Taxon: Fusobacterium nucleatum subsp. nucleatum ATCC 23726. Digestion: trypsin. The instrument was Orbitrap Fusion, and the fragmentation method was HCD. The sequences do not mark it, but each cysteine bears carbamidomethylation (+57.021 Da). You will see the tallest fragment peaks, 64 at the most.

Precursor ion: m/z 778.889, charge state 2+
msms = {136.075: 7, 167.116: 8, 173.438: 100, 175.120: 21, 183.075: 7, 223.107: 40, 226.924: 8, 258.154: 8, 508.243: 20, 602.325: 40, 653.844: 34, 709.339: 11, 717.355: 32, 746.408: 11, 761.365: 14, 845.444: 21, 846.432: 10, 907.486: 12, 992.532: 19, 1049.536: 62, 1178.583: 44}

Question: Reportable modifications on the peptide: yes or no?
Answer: Modifications to report: none.

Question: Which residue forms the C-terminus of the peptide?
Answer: The residue is arginine (R).

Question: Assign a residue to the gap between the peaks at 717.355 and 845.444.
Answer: gap=128.089; residue=lysine (K); residue mass=128.095

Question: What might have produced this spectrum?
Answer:
1. SYKEGFKDGEQLR [99%]

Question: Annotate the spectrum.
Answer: 136.075: imm. Y | 175.120: y1 | 223.107: a2 | 508.243: b4 | 602.325: y5 | 653.844: y11(2+) | 717.355: y6 | 845.444: y7 | 1049.536: y9 | 1178.583: y10

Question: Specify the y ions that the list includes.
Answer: y1, y5, y6, y7, y9, y10 and y11.

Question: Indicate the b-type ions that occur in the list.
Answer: b4.

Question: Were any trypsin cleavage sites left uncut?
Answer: Yes, 2: after K3 and K7.

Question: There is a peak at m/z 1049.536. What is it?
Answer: The peak at m/z 1049.536 is assigned to y9, which represents the last 9 residues (GFKDGEQLR), charge 1+.